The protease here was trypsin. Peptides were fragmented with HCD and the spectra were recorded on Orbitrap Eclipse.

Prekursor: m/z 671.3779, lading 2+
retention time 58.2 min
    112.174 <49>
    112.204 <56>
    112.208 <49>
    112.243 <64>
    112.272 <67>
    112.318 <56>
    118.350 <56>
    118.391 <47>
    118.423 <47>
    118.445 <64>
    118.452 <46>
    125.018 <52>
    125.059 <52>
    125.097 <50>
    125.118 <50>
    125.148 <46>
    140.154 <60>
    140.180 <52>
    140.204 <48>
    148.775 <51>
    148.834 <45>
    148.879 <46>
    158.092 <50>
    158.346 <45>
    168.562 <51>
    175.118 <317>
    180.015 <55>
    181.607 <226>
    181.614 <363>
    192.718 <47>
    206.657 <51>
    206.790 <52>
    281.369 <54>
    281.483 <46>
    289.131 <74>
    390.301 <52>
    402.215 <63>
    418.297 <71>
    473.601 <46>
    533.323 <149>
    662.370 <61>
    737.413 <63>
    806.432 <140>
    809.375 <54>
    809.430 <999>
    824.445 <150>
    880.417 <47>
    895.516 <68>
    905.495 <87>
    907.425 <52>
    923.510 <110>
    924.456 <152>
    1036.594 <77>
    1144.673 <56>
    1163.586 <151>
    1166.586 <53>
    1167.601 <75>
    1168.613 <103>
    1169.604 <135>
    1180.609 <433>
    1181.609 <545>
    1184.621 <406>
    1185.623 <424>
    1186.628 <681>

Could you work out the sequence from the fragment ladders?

Precursor: m/z 671.3779; charge: 2+; neutral mass: 1340.741 Da.

y-ion series, C-terminus onward, starting at 19.018 (water plus a proton):
y1 175.118: +156.100 = R
y? 809.430: +634.312 = residues left unassigned
y? 924.456: +115.026 = D
What is left from the last y ion to MH+: 417.29 = L/I with the terminal +304.21

b series read N-terminus first; origin at a proton (1.007):
b1 418.297: +417.290 = L/I with the terminal +304.21
b2 533.323: +115.026 = D
b4 737.413: +204.090 = tentatively F + G, order unknown
b5 824.445: +87.032 = S
b6 923.510: +99.065 = V
b7 1036.594: +113.084 = L/I
Between the last b ion and the whole peptide (MH+ - H2O): 287.14 = tentatively M + R, or T + W, order unknown

Across the two ladders, b 1036.594 to the complement of y 175.118: 131.04 = M

Putting the steps together: (tmtpro)-LD{204.090}SVLMR. This is not a full sequence. I and L are not distinguished.

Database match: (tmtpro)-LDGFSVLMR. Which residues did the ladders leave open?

204.090: GF, 204.090 by calculation
The whole peptide comes to 1340.745 Da, against 1340.741 measured.

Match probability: 0.99
Peak identities: 175.118 (y1) | 809.430 (y7) | 924.456 (y8) | 418.297 (b1) | 533.323 (b2) | 737.413 (b4) | 824.445 (b5) | 923.510 (b6) | 1036.594 (b7) | 158.092 (y1-NH3) | 289.131 (y2-NH3) | 402.215 (y3-NH3) | 907.425 (y8-NH3) | 806.432 (b5-H2O) | 905.495 (b6-H2O) | 390.301 (a1) | 895.516 (a6) | 662.370 (prec-H2O++)